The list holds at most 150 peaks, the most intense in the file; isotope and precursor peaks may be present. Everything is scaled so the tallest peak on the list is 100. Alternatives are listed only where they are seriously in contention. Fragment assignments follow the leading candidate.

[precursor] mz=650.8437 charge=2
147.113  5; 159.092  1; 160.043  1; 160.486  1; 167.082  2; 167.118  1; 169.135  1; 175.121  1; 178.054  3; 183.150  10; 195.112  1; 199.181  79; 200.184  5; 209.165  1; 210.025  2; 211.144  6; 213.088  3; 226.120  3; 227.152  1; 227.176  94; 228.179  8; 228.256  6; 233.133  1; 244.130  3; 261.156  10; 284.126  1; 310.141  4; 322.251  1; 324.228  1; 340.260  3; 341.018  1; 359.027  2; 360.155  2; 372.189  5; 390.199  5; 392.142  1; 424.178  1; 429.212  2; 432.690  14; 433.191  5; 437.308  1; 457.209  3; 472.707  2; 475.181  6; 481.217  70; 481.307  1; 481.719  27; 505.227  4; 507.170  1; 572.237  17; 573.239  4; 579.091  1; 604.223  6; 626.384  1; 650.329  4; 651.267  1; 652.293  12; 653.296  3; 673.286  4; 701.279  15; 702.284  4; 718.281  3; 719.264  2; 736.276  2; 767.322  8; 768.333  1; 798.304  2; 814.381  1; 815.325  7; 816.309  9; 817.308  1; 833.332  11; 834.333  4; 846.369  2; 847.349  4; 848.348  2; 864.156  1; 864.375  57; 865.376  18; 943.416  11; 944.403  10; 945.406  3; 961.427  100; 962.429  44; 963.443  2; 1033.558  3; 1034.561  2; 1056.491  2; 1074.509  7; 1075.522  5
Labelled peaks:
mz,ion
961.427,y8
227.176,b2
199.181,a2
481.217,y8++
864.375,y7
962.429,y8 isotope
481.719,y8++ isotope
865.376,y7 isotope
572.237,int. PPDFD
701.279,int. PPDFDE
432.690,y7++
943.416,y8-H2O
944.403,y8-NH3
261.156,y2
183.150,int. LP-CO
228.179,b2 isotope
767.322,y6
1074.509,y9
211.144,int. LP
475.181,int. PDFD
604.223,int. PDFDE
147.113,y1
200.184,a2 isotope
390.199,y3
372.189,y3-H2O
433.191,y7++ isotope
310.141,int. PPD
505.227,y4
573.239,int. PPDFD isotope
847.349,y7-NH3
702.284,int. PPDFDE isotope
945.406,y8-NH3 isotope
340.260,b3
244.130,y2-NH3
213.088,int. PD
457.209,int. PPDF
846.369,y7-H2O
848.348,y7-NH3 isotope
472.707,y8-NH3++
360.155,int. PDF
322.251,b3-H2O
209.165,b2-H2O
507.170,int. DFDE
324.228,int. LLP
195.112,int. PP
424.178,y7-NH3++
437.308,b4
167.118,int. PP-CO
Hits:
1. LLLPPDFDENK (firm)
Elemental formula: C60H93N13O19
Intensity explained: 86%
Bond coverage: 8 of 10
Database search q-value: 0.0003
Observed mass: 1299.673 Da
Order taken from the database: D6-F7

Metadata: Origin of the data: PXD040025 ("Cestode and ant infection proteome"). The sample comes from Temnothorax nylanderi. Digestion enzyme: trypsin. Spectra were recorded on Q Exactive HF using HCD fragmentation.